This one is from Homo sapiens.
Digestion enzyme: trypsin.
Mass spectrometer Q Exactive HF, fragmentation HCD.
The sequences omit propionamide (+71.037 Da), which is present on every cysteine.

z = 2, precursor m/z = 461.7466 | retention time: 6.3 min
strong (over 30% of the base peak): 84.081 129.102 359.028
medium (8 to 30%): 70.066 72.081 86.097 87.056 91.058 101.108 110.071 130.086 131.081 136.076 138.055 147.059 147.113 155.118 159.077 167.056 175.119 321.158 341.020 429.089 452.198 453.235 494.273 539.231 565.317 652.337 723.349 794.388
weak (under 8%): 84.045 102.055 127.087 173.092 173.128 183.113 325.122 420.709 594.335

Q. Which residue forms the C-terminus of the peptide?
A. That is lysine (K).

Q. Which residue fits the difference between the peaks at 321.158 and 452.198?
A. The gap comes to 131.040. The residue that fits is methionine (M), residue mass 131.040.

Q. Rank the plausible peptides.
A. KAALSMCK [firm]

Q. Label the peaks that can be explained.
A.
imm. K-NH3: 84.081
y1-H2O: 129.102
imm. L/I: 86.097
y2: 321.158
y1: 147.113
y6: 723.349
y7: 794.388
y4: 539.231
a1: 101.108
y1-NH3: 130.086
p-NH3++: 453.235
y3: 452.198
b2-NH3: 183.113